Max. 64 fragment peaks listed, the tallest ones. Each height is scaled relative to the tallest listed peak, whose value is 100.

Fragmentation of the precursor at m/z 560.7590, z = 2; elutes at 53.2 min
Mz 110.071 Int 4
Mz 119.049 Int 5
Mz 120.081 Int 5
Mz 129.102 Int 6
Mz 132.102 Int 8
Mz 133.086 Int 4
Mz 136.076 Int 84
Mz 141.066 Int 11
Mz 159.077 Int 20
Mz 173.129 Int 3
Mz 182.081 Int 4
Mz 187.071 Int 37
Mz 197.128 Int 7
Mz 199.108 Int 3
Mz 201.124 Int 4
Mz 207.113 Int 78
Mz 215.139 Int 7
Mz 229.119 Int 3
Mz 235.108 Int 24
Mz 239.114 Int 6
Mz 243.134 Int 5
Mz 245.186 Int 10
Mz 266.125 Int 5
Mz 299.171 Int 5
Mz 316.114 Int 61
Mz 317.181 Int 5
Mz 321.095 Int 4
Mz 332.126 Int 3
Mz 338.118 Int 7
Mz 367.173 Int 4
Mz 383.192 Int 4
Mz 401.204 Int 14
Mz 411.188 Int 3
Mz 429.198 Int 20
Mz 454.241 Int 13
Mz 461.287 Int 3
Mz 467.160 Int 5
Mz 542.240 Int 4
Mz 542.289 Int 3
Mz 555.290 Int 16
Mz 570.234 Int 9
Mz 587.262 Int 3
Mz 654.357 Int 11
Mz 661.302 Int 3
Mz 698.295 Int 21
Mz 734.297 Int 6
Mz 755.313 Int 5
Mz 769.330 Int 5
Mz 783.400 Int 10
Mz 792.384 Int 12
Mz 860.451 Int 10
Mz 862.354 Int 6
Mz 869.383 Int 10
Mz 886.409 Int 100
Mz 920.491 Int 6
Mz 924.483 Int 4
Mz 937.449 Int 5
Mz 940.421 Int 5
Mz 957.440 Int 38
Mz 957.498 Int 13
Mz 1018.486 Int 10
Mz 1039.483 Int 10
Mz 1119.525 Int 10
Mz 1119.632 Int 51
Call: YACEVTHQGL (near certain, 99%)
Molecular formula: C48H73N13O16S; Monoisotopic mass: 1119.5019 Da; Bonds covered: 8 of 9; Residues the ladder does not order: Q8-G9
Peak assignments:
imm(H)	110.071
y1	132.102
imm(Y)	136.076
internal VT-CO	173.129
internal VT	201.124
a2	207.113
internal EV	229.119
b2	235.108
internal TH	239.114
internal HQ	266.125
y3-H2O	299.171
y3	317.181
internal CEV	332.126
b3	338.118
internal THQ	367.173
y4	454.241
b4	467.160
y5	555.290
y6	654.357
y7	783.400
y8-NH3	869.383
y8	886.409
y9-NH3	940.421
y9	957.440

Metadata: The material is from Homo sapiens. Sample conditions: material: primary tumor tissue (colon); clinical group: colorectal adenocarcinoma; extract: HLA class I peptides (W6/32 immunoprecipitation). Prep note: protease digestion skipped. Spectrometer: Orbitrap Ascend.